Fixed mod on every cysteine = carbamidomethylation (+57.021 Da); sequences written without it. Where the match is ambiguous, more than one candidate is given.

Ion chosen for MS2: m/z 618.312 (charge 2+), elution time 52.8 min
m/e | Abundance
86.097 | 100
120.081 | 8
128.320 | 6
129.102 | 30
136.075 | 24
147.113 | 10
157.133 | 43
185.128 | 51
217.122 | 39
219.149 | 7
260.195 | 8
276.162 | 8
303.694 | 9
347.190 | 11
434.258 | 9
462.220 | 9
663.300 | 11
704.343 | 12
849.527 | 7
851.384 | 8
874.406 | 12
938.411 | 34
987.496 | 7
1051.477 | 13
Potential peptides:
  IALSM(ox)IEDAEK	very high, 99%
Elemental formula: C52H90N12O20S
Monoisotopic mass: 1234.6115 Da
Matched intensity: 68%
Backbone bonds with an ion: 7 of 10
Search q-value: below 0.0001
Source protein: Cysteine synthase (cysK, A0AAX1JZP6)
Protein's organism: Streptococcus mutans
Neutral mass: 1234.609 Da
Matched peaks: y1 +K 147.113, y3 +AE 347.190, y4 +D 462.220, y6 +IE 704.343, y7 +M(ox) 851.384, y8 +S 938.411, y9 +L 1051.477, b2 +IA 185.128, y1-H2O 129.102, y9-CH4SO 987.496, a2 157.133, immonium L/I 86.097

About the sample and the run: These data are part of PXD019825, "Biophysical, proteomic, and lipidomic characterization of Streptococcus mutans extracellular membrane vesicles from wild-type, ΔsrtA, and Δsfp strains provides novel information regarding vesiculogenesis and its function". Derived from Streptococcus mutans serotype C. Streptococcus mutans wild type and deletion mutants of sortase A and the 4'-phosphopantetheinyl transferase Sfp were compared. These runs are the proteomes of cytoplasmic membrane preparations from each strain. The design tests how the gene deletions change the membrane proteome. Recorded for this sample: material: cytoplasmic membrane; medium: Terleckyj defined medium; genotype: srtA deletion. Enzyme: trypsin. MS instrument: Q Exactive HF.